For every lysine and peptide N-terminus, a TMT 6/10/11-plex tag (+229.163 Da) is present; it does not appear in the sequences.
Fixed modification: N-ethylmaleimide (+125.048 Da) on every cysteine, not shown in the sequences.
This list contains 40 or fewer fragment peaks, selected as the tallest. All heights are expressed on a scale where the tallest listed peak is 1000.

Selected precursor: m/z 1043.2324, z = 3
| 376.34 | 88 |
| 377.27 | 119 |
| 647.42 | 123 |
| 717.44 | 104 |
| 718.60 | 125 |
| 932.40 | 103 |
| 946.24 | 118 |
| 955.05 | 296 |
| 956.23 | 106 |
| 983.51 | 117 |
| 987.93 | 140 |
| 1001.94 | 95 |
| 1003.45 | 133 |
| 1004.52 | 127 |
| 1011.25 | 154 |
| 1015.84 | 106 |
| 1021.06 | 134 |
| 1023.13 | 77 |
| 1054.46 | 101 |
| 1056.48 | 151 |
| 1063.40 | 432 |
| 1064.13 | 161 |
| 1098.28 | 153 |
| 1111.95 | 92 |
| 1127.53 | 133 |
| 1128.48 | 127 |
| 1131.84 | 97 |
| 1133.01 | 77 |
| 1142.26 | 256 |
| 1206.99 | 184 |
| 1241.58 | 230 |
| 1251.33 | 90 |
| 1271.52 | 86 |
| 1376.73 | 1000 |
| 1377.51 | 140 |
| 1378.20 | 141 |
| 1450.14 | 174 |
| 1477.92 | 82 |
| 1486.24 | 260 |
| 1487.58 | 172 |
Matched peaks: 376.34 (y1 +K); 647.42 (y4 +EAA); 1127.53 (y9); 1063.40 (y18^2); 1142.26 (y20^2 +SA); 1206.99 (y21^2 +E); 1271.52 (y22^2 +E); 377.27 (b1 +F); 932.40 (b6); 1003.45 (b7 +A); 1098.28 (b18^2); 1241.58 (b21^2 +GND)
Proposed peptides:
  FPLEESAPPGPRPLPWPPGNDEAAK - 0.90
Mods: only the fixed ones
Theoretical neutral mass: 3126.6544 Da
Precursor error: +6.7 ppm
Share of listed intensity explained: 31%
Source protein: Protein PRRC2A (Prrc2a, Q7TSC1)
Observed mass: 3126.675 Da
Residues the ladder does not order: P2-L3, P8-W16, G19-D21, E22-A24

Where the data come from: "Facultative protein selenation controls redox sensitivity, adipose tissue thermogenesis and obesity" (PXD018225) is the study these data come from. Sample origin: Mus musculus. Protein cleavage by trypsin. The peptide ions were fragmented by CID; the mass spectrometer was LTQ Orbitrap Velos. MS2 resolution: low (0.5 m/z tolerance).